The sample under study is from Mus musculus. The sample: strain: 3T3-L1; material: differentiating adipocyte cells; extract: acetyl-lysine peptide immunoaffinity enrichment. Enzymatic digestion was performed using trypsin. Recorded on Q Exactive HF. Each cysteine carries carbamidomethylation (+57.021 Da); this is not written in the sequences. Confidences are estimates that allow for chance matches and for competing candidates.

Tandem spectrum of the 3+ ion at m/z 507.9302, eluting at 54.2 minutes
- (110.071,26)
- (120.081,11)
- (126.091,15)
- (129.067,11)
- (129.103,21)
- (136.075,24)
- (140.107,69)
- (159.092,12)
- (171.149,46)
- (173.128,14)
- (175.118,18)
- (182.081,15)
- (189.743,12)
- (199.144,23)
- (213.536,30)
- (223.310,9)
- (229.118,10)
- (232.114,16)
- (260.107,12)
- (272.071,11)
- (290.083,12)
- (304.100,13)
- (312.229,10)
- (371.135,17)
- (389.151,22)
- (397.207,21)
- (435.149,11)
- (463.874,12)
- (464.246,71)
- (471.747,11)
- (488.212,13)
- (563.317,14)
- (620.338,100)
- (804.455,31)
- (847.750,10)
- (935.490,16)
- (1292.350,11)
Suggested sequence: VVECVMK(prop)GVTSTR 90%
Molecular formula: C63H112N18O21S2
Bonds covered: 8 of 12
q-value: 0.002
Source protein: Fatty acid-binding protein, adipocyte (Fabp4, P04117)
Position in protein: 115-127
Measured neutral mass: 1520.769 Da
Cleavage: one end was not made by the enzyme
Assignments: 171.149 (a2), 175.118 (y1), 199.144 (b2), 229.118 (internal VE), 260.107 (internal CV), 272.071 (internal EC-H2O), 290.083 (internal EC), 371.135 (internal VEC-H2O), 389.151 (internal VEC), 464.246 (y4), 488.212 (b4), 563.317 (y5), 620.338 (y6), 804.455 (y7), 935.490 (y8)